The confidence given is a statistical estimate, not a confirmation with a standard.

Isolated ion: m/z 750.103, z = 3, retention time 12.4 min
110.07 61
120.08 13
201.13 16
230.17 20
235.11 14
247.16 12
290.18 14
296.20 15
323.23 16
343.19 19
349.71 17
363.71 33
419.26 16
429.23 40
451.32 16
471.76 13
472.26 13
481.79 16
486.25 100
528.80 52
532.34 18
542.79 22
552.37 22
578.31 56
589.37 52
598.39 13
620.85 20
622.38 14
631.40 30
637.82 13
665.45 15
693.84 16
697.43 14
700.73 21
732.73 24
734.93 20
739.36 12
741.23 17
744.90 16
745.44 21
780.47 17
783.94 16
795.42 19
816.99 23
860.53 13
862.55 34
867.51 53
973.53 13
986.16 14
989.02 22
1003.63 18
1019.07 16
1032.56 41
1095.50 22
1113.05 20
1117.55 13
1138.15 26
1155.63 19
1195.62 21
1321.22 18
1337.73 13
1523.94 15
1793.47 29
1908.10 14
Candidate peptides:
- (tmtpro)-GGLGHMNIALLSDLTK(tmtpro) (prob. 0.99)
Chemical formula: C87[13C]14H172N22[15N]4O28S
Calculated mass: 2247.2906 Da
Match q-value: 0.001
Taxon: Homo sapiens
Cleavage: one end was not made by the enzyme
Residues whose order the peaks leave open: G1-G2
Explained peaks:
mz,ion
451.32,y(1) +K(tmtpro)
552.37,y(2) +T
665.45,y(3) +L
780.47,y(4) +D
867.51,y(5) +S
419.26,b(2) +(tmtpro)-GG
532.34,b(3) +L
589.37,b(4) +G
363.71,b(5)^2 +H
429.23,b(6)^2 +M
486.25,b(7)^2 +N
542.79,b(8)^2 +I
1155.63,b(9) +A
578.31,b(9)^2
734.93,b(12)^2 +LLS
481.79,y(6)-H2O^2
110.07,imm(H)

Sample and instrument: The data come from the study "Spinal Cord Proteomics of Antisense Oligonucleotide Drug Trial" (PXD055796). The analysed material came from Homo sapiens. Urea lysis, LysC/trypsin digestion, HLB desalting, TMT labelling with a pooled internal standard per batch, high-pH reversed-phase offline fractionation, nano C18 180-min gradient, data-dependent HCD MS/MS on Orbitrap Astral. Proteolytic enzyme: trypsin. Instrument used: Orbitrap Astral. Fragmentation used: HCD.